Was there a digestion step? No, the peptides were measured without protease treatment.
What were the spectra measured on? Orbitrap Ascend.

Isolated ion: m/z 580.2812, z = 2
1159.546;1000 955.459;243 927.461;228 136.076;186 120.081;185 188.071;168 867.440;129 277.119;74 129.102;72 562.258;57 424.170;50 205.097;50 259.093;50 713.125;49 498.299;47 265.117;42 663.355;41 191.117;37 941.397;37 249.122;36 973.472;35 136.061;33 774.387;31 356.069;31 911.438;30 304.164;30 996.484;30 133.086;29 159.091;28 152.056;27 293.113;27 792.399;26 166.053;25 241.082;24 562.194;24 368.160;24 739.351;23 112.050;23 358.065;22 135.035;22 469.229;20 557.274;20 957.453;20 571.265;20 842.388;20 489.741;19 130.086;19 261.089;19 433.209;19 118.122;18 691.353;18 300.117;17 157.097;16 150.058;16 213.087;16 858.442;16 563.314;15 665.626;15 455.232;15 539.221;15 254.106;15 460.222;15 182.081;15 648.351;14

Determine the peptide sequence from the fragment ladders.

Charge 2+ and m/z 580.2812 put the neutral mass of the precursor at 1158.548 Da.

From the C-terminus, the y series, with water plus one proton (19.018) as its origin:
y1 205.097: +186.079 = W
y2 368.160: +163.063 = Y
y ion 739.351: +371.191 = a gap, left open
y ion 867.440: +128.089 = K
y ion 996.484: +129.044 = E
Spacing between the final y ion and MH+: 163.07 = Y

Beginning at a proton (1.007), read the b ions from the N-terminus:
b2 293.113: +292.106 = a gap (could be E + Y, in either order)
b ion 691.353: +398.240 = a gap, left open
b ion 792.399: +101.046 = T
b ion 955.459: +163.060 = Y
The whole peptide (MH+ - H2O) lies 186.09 above the last b ion, matching W

b 691.353 plus y 739.351 differs from the neutral mass plus two protons by 270.14 = a gap (could be N + R, in either order)

Together the steps give YEK[270.14 Da]TYW, with each open stretch written as its mass.

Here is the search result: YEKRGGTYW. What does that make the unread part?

RGG accounts for the 270.14 gap (calc. 270.144).
Total: 1158.546 Da calculated, 1158.548 Da from the precursor.

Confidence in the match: very high, 99%
What each peak is: {"136.076": "imm Y", "159.091": "imm W", "205.097": "y(1)+", "265.117": "a(2)+", "293.113": "b(2)+", "368.160": "y(2)+", "469.229": "b(8)-H2O++", "489.741": "y(8)-H2O++", "663.355": "a(6)+", "691.353": "b(6)+", "739.351": "y(6)+", "774.387": "b(7)-H2O+", "792.399": "b(7)+", "867.440": "y(7)+", "927.461": "a(8)+", "955.459": "b(8)+", "996.484": "y(8)+", "1159.546": "precursor+"}